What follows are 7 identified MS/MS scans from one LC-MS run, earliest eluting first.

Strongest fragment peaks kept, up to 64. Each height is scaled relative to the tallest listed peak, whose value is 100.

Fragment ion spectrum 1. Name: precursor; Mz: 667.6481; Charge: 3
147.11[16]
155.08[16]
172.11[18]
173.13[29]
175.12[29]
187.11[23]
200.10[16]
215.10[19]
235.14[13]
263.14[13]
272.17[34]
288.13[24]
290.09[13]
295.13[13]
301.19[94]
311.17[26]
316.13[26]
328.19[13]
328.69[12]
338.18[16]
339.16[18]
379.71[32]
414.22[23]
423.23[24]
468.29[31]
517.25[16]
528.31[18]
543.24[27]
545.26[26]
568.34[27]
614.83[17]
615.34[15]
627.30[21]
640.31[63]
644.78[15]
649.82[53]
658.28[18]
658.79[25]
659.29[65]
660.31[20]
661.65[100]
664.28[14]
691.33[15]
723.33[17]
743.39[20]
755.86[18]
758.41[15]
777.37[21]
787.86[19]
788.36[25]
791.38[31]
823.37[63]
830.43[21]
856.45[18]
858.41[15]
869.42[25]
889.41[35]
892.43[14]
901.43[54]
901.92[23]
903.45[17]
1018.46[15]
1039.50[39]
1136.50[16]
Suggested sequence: QAGVAEM(ox)PEATEDEPVRR (confidence 90%)
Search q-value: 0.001
Observed mass: 1999.922 Da
Interpreted peaks: 661.65 is parent-H2O+++ | 823.37 is y14++ | 901.43 is y16++ | 649.82 is y11++ | 791.38 is y14-CH4SO++ | 175.12 is y1 | 869.42 is y16-CH4SO++ | 788.36 is y13++ isotope | 787.86 is y13++ | 172.11 is a2 | 755.86 is y13-CH4SO++ | 339.16 is b4-NH3 | 723.33 is y12++ | 338.18 is b4-H2O | 200.10 is b2 | 691.33 is y12-CH4SO++ | 328.69 is y5++

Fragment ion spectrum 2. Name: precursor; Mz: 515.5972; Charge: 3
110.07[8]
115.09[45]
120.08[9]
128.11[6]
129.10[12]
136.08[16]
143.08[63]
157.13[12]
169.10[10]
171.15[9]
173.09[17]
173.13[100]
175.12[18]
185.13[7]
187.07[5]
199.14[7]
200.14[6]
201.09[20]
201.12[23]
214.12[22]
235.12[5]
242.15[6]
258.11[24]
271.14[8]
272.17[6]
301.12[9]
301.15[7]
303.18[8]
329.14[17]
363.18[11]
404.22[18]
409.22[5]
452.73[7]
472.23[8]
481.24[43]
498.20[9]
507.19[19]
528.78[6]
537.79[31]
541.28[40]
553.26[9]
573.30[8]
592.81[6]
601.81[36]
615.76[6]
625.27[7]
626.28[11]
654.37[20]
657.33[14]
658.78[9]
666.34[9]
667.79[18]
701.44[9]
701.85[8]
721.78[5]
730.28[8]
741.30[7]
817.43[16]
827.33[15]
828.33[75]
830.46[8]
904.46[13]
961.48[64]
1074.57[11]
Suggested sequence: AAAEGAIGSYIHTGAR (confidence 99%)
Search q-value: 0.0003
Observed mass: 1543.770 Da
Interpreted peaks: 961.48 is y9 | 143.08 is b2 | 115.09 is a2 | 481.24 is y9++ | 541.28 is y5 | 601.81 is y12++ | 537.79 is y10++ | 258.11 is int. AEG | 214.12 is b3 | 654.37 is y6 | 201.09 is int. AE | 175.12 is y1 | 404.22 is y4 | 329.14 is int. AAEG | 173.09 is int. AE-CO | 136.08 is Imm-Y | 817.43 is y7 | 657.33 is y13-H2O++ | 904.46 is y8 | 157.13 is int. AI-CO | 1074.57 is y10 | 666.34 is y13++ | 303.18 is y3 | 701.85 is y14++ | 271.14 is y5++ | 110.07 is Imm-H | 573.30 is y11++ | 472.23 is y9-H2O++ | 185.13 is int. AI | 452.73 is y8++ | 528.78 is y10-H2O++ | 242.15 is int. GAI | 592.81 is y12-H2O++ | 409.22 is y7++ | 187.07 is int. EG

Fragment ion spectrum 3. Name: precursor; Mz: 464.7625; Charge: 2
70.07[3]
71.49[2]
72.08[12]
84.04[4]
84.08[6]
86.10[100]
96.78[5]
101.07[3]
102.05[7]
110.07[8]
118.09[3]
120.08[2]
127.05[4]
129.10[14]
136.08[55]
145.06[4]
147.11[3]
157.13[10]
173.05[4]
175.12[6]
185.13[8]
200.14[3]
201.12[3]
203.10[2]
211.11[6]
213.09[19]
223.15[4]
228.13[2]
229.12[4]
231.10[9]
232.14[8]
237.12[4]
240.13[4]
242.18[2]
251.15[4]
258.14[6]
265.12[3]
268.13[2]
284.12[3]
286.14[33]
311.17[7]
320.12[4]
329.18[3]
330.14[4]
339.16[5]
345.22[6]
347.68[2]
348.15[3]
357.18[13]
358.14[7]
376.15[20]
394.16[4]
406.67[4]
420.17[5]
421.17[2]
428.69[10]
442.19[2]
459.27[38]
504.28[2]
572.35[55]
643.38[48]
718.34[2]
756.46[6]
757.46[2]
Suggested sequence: GDLAINIGR (confidence 99%)
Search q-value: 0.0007
Observed mass: 927.510 Da
Interpreted peaks: 86.10 is Imm-L/I | 572.35 is y5 | 643.38 is y6 | 459.27 is y4 | 286.14 is b3 | 357.18 is b4 | 157.13 is int. LA-CO | 185.13 is int. LA | 232.14 is y2 | 345.22 is y3 | 175.12 is y1 | 756.46 is y7 | 258.14 is a3 | 339.16 is b4-H2O | 145.06 is a2 | 229.12 is int. DL | 173.05 is b2 | 201.12 is int. DL-CO | 200.14 is int. IN-CO | 329.18 is a4 | 228.13 is int. IN | 268.13 is b3-H2O

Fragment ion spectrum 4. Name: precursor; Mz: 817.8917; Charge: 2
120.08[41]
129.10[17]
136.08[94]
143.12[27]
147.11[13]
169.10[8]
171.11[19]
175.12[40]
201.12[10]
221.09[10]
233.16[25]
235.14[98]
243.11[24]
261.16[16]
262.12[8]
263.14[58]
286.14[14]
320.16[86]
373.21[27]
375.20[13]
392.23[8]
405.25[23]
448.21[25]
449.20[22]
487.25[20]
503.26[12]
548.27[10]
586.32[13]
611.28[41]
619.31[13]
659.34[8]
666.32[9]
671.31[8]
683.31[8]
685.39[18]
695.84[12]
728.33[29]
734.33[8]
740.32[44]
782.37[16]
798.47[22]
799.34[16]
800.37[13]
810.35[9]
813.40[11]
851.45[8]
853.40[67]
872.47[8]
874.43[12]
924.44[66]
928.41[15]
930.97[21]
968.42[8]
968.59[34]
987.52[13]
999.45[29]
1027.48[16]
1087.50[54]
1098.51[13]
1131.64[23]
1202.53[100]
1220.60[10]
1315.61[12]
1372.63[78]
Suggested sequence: VYGIDYALEYGTDR (confidence 90%)
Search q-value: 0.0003
Observed mass: 1633.769 Da
Interpreted peaks: 1202.53 is y10 | 235.14 is a2 | 136.08 is Imm-Y | 320.16 is b3 | 1372.63 is y12 | 853.40 is y7 | 924.44 is y8 | 263.14 is b2 | 1087.50 is y9 | 740.32 is y6 | 611.28 is y5 | 175.12 is y1 | 143.12 is int. GI-CO | 448.21 is y4 | 449.20 is int. YGID | 171.11 is int. GI | 782.37 is b7 | 286.14 is int. GID | 1315.61 is y11 | 221.09 is int. YG | 548.27 is b5

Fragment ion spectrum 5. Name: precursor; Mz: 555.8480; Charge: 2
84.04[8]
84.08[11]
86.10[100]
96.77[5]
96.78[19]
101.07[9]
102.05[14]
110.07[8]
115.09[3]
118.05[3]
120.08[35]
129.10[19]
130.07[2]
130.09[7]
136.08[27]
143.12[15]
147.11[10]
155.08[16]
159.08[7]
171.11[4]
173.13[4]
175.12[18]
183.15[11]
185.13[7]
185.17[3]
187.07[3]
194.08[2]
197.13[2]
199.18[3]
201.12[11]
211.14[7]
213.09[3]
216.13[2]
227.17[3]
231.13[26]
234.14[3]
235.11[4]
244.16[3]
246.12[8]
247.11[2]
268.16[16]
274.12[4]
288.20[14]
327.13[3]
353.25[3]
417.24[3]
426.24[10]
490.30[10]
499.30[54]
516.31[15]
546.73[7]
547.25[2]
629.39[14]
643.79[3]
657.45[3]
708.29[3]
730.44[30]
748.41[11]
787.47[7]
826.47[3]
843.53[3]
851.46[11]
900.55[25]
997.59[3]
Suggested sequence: LPGLTIVELR (confidence 99%)
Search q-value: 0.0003
Observed mass: 1109.681 Da
Interpreted peaks: 86.10 is Imm-L/I | 499.30 is y9++ | 730.44 is y6 | 900.55 is y8 | 175.12 is y1 | 268.16 is b3 | 155.08 is int. PG | 516.31 is y4 | 143.12 is int. GL-CO | 629.39 is y5 | 288.20 is y2 | 102.05 is Imm-E | 183.15 is a2 | 490.30 is y9-H2O++ | 84.04 is Imm-E-H2O | 211.14 is b2 | 171.11 is int. GL | 997.59 is y9 | 843.53 is y7 | 417.24 is y3

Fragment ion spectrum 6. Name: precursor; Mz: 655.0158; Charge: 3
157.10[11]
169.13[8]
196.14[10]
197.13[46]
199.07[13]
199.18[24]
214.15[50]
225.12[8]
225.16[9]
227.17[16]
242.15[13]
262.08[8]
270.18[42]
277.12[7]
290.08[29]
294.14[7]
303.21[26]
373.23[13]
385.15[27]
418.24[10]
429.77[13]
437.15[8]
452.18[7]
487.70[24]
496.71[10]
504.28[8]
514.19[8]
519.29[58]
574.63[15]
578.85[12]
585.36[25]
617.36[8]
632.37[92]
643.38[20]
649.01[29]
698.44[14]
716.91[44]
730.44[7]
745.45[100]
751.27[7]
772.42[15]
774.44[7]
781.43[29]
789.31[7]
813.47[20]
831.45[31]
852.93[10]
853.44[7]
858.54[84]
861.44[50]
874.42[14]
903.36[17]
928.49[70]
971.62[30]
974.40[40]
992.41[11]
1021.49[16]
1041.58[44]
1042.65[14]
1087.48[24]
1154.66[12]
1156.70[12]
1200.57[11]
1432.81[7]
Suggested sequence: QIC(cam)EFENALLLLTDRK (confidence 99%)
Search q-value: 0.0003
Observed mass: 1962.026 Da
Interpreted peaks: 745.45 is y6 | 632.37 is y5 | 858.54 is y7 | 519.29 is y4 | 861.44 is y14++ | 214.15 is a2 | 716.91 is y12++ | 974.40 is b8-H2O | 971.62 is y8 | 781.43 is y13++ | 649.01 is parent-H2O+++ | 290.08 is int. C(cam)E | 385.15 is b3-NH3 | 303.21 is y2 | 199.18 is int. LL-CO | 1087.48 is b9-H2O | 643.38 is y11++ | 903.36 is b7-H2O | 227.17 is int. LL | 772.42 is y13-H2O++ | 574.63 is y14+++ | 1042.65 is y9 | 373.23 is y6++ | 242.15 is b2 | 429.77 is y7++ | 578.85 is y10++ | 1156.70 is y10 | 992.41 is b8 | 1200.57 is b10-H2O | 418.24 is y3 | 852.93 is y14-NH3++ | 262.08 is int. C(cam)E-CO | 437.15 is int. C(cam)EF | 225.12 is b2-NH3 | 514.19 is b4-NH3 | 789.31 is b6-H2O | 1432.81 is y12 | 277.12 is int. EF

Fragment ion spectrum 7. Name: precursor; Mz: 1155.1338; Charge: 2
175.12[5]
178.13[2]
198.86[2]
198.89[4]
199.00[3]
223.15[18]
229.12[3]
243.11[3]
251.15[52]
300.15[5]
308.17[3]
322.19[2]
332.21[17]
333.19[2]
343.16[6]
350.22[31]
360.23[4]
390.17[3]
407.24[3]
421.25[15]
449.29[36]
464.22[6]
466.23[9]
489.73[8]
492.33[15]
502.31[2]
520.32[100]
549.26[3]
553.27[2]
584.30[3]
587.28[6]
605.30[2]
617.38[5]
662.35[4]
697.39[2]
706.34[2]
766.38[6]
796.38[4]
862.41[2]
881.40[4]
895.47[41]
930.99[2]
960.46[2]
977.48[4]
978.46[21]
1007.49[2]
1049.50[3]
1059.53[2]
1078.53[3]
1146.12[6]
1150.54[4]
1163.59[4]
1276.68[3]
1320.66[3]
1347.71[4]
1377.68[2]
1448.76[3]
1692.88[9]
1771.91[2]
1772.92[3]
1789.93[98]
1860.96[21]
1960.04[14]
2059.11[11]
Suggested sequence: HLVVAPPFTAISTLAELSEGTR (confidence 90%)
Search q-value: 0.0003
Observed mass: 2308.253 Da
Interpreted peaks: 520.32 is b5 | 1789.93 is y17 | 251.15 is b2 | 895.47 is y17++ | 449.29 is b4 | 350.22 is b3 | 1860.96 is y18 | 223.15 is a2 | 332.21 is b3-H2O | 492.33 is a5 | 1960.04 is y19 | 2059.11 is y20 | 1692.88 is y16 | 1146.12 is parent-H2O++ | 175.12 is y1 | 617.38 is b6 | 1163.59 is y11 | 662.35 is y6 | 1347.71 is y13 | 1772.92 is y17-NH3 | 1448.76 is y14 | 1276.68 is y12 | 549.26 is y5 | 502.31 is b5-H2O | 1771.91 is y17-H2O | 1059.53 is y10-NH3 | 333.19 is y3 | 930.99 is y18++

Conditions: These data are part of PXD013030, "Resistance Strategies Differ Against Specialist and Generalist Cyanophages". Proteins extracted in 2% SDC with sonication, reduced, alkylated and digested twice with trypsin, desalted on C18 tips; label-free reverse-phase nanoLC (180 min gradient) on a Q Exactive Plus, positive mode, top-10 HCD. The protein sample was treated with trypsin for digestion. MS/MS fragmentation: HCD.